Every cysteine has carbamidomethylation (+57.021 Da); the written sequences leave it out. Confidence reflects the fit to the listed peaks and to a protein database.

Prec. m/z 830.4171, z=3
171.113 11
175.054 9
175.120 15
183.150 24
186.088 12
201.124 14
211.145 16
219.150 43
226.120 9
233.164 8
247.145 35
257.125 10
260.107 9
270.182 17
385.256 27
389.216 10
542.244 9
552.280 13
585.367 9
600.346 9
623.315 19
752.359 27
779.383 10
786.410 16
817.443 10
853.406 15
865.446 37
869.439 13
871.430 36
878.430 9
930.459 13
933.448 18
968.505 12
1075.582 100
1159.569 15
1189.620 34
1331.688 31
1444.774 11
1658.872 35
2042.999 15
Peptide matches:
1. [Carbamyl]-MQGSLEDQIIAANPLLEAYGNAK, very low, 30%
Measured neutral mass: 2488.229 Da
Annotation:
b1	175.05
internal PL-CO	183.15
internal QG	186.09
y2-NH3	201.12
internal PL	211.15
internal AAN	257.13
y4	389.22
b5-H2O	542.24
y5	552.28
y6	623.32
y7	752.36
y8	865.45
y10	1075.58
y11	1189.62
y13	1331.69
y14	1444.77

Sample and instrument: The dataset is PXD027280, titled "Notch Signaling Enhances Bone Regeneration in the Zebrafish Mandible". Species sampled: Danio rerio. Experimental condition: material: regenerating mandible tissue. Enzyme: trypsin. Measured on Q Exactive HF. Charge deconvolution was applied to those fragments whose charge was readable.